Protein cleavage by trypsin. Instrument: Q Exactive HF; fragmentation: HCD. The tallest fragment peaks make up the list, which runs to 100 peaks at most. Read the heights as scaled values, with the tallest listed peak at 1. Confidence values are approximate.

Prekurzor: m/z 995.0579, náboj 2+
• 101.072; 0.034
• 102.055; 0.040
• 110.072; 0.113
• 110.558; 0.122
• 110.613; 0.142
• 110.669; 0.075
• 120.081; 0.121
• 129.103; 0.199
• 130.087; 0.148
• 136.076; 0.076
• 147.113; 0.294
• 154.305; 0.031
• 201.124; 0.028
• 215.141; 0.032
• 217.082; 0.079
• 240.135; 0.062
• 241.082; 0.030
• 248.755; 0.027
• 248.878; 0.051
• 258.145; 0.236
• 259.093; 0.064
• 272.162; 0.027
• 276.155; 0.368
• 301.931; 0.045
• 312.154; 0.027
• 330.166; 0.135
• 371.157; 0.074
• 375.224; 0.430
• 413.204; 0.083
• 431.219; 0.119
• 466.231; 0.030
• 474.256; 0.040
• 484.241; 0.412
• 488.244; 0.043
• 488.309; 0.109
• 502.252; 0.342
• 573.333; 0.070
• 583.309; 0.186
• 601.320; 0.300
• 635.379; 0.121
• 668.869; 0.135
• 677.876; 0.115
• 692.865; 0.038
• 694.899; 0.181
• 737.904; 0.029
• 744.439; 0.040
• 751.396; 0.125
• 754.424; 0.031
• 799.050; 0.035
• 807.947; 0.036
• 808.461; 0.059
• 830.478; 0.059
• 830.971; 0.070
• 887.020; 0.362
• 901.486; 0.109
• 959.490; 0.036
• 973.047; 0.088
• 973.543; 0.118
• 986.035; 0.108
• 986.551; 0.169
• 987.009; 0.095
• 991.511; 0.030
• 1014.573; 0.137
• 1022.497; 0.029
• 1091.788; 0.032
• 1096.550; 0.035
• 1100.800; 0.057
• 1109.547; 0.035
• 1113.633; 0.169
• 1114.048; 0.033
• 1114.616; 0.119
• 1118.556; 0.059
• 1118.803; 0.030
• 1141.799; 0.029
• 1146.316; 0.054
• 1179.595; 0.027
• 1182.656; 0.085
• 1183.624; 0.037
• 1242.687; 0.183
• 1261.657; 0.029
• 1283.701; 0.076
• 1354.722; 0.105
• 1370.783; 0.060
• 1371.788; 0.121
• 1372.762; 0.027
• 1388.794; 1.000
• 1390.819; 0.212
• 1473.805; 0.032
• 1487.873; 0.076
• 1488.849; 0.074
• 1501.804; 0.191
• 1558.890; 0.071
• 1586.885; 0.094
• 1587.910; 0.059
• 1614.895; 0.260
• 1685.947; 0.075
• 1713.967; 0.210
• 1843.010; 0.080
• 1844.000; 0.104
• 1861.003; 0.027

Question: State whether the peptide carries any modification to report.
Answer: No, none to report.

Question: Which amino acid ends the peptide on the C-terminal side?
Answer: Lysine (K)

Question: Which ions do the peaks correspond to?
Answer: imm(E) 102.055, imm(F) 120.081, y(1)-H2O 129.103, y(1)-NH3 130.087, y(1) 147.113, internal-LT 215.141, b(2) 217.082, y(2)-H2O 258.145, internal-TAV 272.162, y(2) 276.155, b(3)-H2O 312.154, b(3) 330.166, y(3) 375.224, b(4)-H2O 413.204, b(4) 431.219, a(5) 474.256, b(5)-H2O 484.241, y(4) 488.309, b(5) 502.252, b(6)-H2O 583.309, b(6) 601.320, y(5) 635.379, b(14)-H2O++ 668.869, b(14)++ 677.876, y(13)++ 694.899, y(14)++ 744.439, b(15)++ 751.396, b(16)++ 807.947, y(16)++ 830.478, y(17)++ 887.020, precursor-NH3++ 986.551, b(12) 1182.656, b(13) 1283.701, b(14) 1354.722, y(13)-H2O 1370.783, y(13)-NH3 1371.788, y(13) 1388.794, a(15) 1473.805, y(14) 1487.873, b(15) 1501.804, y(15) 1558.890, a(16) 1586.885, b(16) 1614.895, b(17) 1713.967, b(18) 1843.010, b(18) isotope 1844.000

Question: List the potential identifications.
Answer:
- TDLTAVPASRGITAFIVEK (99%)

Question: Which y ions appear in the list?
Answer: y1, y2, y3, y4, y5, y13, y14, y15, y16 and y17.

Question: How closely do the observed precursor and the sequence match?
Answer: The theoretical m/z is 995.0544, which gives an error of +3.5 ppm.

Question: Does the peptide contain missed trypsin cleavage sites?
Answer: 1 in total, after R10.

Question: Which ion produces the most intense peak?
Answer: m/z 1388.794 is labelled y(13), which refers to the last 13 residues (PASRGITAFIVEK), charge 1+.